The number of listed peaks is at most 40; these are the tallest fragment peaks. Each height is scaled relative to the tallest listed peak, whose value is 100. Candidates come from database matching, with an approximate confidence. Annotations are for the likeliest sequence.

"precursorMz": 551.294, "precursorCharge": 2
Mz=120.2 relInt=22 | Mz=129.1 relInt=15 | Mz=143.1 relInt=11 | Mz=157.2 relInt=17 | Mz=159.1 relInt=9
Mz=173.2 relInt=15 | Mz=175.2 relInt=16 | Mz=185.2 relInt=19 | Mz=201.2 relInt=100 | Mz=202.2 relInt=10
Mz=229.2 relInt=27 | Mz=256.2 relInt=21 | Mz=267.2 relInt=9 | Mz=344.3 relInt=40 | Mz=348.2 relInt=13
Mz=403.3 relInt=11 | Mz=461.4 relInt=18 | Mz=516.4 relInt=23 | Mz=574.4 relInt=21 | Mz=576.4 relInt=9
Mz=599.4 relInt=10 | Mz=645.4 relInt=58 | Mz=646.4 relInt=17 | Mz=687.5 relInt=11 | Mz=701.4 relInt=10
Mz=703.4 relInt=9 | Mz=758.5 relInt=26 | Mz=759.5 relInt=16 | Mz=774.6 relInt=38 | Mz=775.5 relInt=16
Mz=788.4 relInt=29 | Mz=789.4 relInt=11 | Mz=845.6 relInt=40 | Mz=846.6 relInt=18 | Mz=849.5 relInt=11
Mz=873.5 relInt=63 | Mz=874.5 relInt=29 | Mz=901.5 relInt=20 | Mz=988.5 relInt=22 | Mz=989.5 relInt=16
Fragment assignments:
157.2 → y1-18
175.2 → y1
201.2 → a2
229.2 → b2
344.3 → b3
403.3 → y3
516.4 → y4
645.4 → y5
646.4 → y5 iso1
758.5 → y6
759.5 → y6 iso1
873.5 → y7
874.5 → y7 iso1
Suggested sequence: DLDIEIVER, probability 0.99
Modifications: none; Intensity explained: 49%; Cleavages seen: 6 of 8; Protein match: Branched-chain-amino-acid aminotransferase (ilvE, A9A316); Position in protein: 229-237; Precursor neutral mass: 1100.573 Da; Order not fixed by the main ion series: D1-L2, V7-E8

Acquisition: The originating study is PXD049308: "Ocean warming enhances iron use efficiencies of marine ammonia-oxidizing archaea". Sample origin: Nitrosopumilus maritimus SCM1. Experimental condition: strain: SCM1; material: whole cells; medium: trace metal clean medium with 1 mM ammonia. The protease here was trypsin. Instrument of acquisition: Orbitrap Fusion. Expect fragment mass errors of up to 0.5 m/z.